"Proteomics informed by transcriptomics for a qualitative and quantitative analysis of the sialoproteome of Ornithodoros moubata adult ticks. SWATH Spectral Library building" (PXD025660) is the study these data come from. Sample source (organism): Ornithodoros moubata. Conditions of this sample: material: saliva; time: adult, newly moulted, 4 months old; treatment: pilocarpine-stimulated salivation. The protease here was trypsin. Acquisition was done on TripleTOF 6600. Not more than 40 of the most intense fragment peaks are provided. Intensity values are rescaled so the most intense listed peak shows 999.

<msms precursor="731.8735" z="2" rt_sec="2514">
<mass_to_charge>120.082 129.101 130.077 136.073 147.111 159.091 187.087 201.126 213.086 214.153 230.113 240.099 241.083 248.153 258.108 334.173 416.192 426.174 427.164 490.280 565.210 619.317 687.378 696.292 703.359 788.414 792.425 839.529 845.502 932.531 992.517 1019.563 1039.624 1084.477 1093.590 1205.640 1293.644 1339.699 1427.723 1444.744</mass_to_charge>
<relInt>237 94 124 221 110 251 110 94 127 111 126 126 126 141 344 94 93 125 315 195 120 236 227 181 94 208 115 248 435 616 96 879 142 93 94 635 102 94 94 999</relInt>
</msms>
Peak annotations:
y1-H2O: 129.101
y1: 147.111
imm. W: 159.091
SL internal: 201.126
a2: 230.113
b2-H2O: 240.099
b2-NH3: 241.083
y2: 248.153
b2: 258.108
a3: 416.192
b3-H2O: 426.174
b3-NH3: 427.164
y4: 490.280
y5: 619.317
y7: 845.502
y8: 932.531
y9: 1019.563
b9-H2O: 1084.477
y10: 1205.640
Interpretation: QEWSSLLEELTK
ID confidence: 99%
Mods: none
Molecular formula: C65H103N15O23
Share of listed intensity explained: 57%
Bonds covered: 8 of 11
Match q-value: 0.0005
Protein: 6-phosphofructokinase (A0A1Z5KVC1)
Position in protein: 154-165
Neutral mass: 1461.732 Da